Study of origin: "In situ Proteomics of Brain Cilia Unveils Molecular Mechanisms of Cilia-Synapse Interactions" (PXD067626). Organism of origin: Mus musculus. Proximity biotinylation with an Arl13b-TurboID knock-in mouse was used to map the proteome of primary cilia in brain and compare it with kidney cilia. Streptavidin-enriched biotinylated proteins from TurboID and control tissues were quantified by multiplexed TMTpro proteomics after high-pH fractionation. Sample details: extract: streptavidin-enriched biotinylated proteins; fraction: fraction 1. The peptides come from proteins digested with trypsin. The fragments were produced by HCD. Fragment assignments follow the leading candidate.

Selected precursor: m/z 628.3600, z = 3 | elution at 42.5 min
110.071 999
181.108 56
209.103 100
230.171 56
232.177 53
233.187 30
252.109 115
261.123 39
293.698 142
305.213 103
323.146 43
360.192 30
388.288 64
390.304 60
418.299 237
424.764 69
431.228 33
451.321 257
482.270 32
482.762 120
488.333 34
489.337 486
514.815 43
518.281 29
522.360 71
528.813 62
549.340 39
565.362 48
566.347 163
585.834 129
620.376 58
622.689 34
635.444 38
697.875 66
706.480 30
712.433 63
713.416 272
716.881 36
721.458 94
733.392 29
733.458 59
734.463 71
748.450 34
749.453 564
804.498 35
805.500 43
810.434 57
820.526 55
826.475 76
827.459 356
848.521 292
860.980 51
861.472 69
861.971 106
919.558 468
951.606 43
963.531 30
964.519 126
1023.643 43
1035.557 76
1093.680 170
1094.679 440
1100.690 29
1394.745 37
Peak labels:
451.321: y1 +K[TMTpro]
566.347: y2 +N[Deamidated]
713.416: y3 +F
827.459: y4 +N
964.519: y5 +H
482.762: y5^2
1035.557: y6 +A
518.281: y6^2
1394.745: y9 +PYV
697.875: y9^2
733.392: y10^2 +A
418.299: b1 +[TMTpro]-I
489.337: b2 +A
749.453: b4 +PY
848.521: b5 +V
919.558: b6 +A
528.813: b7^2 +H
585.834: b8^2 +N
716.881: b10^2 +FN[Deamidated]
810.434: y4-NH3
390.304: a1
721.458: a4
820.526: a5
622.689: parent-NH3^3
181.108: int(AH-CO)
209.103: int(AH)
252.109: int(HN)
261.123: int(PY)
323.146: int(AHN)
360.192: int(PYV)
431.228: int(APYV)
110.071: imm H
305.213: cleaved tag
Proposed sequence: [TMTpro]-IAPYVAHNFN[Deamidated]K[TMTpro] (confidence 98%)
Modifications: a TMTpro tag on the N-terminus, deamidation on N10 and a TMTpro tag on K11 | Matched intensity: 72% | Cleavages seen: 9 of 10 | Precursor neutral mass: 1882.058 Da | Order not shown by the fragments: P3-Y4